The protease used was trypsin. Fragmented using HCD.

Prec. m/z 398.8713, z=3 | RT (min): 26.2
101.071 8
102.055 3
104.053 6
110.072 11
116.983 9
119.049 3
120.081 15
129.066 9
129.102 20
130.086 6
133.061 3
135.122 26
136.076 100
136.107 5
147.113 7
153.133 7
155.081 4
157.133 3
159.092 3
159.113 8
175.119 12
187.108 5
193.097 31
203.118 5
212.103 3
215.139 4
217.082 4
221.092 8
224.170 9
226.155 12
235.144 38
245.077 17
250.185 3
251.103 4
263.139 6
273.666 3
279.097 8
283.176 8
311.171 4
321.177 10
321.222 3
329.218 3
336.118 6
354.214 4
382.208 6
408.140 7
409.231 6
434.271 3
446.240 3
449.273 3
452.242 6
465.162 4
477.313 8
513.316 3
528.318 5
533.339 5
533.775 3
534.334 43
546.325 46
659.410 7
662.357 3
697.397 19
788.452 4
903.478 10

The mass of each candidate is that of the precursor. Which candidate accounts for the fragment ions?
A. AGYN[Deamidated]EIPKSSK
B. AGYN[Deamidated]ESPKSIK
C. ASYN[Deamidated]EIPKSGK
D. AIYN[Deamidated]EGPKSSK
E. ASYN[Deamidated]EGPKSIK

A. Matches among the b and y ions: 11 for A, 7 for B, 1 for C, 5 for D and 1 for E.

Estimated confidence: 99%
Labelled peaks: 101.071 a2+; 102.055 imm E; 129.066 b2+; 129.102 y1-H2O+; 130.086 y1-NH3+; 136.076 imm Y; 147.113 y1+; 273.666 y5++; 321.177 y3+; 336.118 int GYN[Deamidated]; 408.140 int YN[Deamidated]E; 449.273 y4+; 452.242 y8++; 465.162 int GYN[Deamidated]E; 528.318 y5-H2O+; 533.775 y9++; 546.325 y5+; 659.410 y6+; 788.452 y7+; 903.478 y8+